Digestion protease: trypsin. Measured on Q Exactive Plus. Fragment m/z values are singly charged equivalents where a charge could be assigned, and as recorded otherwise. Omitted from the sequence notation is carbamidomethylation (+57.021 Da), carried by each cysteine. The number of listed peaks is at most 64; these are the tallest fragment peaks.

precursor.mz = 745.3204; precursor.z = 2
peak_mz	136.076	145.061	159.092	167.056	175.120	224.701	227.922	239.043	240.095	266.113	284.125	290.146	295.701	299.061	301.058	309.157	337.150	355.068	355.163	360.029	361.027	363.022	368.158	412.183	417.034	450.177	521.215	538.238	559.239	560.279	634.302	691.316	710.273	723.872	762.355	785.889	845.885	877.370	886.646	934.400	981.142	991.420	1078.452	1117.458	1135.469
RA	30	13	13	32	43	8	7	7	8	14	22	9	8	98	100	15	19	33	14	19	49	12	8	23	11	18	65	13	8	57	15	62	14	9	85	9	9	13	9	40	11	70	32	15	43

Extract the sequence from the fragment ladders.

The precursor has m/z 745.3204 and charge 2+, which gives a neutral mass of 1488.626 Da.

y series, C-terminal end first, starting from the mass of water plus a proton (19.018):
y1 175.120: +156.102 = R
y2 290.146: +115.026 = D
y3 450.177: +160.031 = C(+57.02)
y4 521.215: +71.038 = A
y5 634.302: +113.087 = L/I
y6 691.316: +57.014 = G
y7 762.355: +71.039 = A
y8 877.370: +115.015 = D
y9 934.400: +57.030 = G
y10 991.420: +57.020 = G
y11 1078.452: +87.032 = S
y12 1135.469: +57.017 = G
Step from the final y ion to the whole peptide (MH+): 354.16 = an open gap

The b-ion series, read from the N-terminus, with a start of 1.007 (one proton):
b 284.125: +283.118 = a gap, perhaps P + W
b 355.163: +71.038 = A
b 412.183: +57.020 = G

From these steps alone: [gap 283.118]AGSGGDAGLACDR. L stands for leucine or isoleucine, which have the same mass.

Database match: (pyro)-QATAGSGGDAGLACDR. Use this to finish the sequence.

283.118: (pyro)-QAT, 283.117 by calculation
The whole peptide comes to 1488.626 Da, against 1488.626 measured.

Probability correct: 0.99
Ions assigned:
762.355,y7
991.420,y10
521.215,y4
691.316,y6
175.120,y1
1135.469,y12
934.400,y9
1078.452,y11
412.183,b5
284.125,b3
337.150,b4-H2O
450.177,y3
634.302,y5
1117.458,y12-H2O
355.163,b4
266.113,b3-H2O
710.273,b9-H2O
877.370,y8
145.061,internal GS
290.146,y2
559.239,y12-H2O++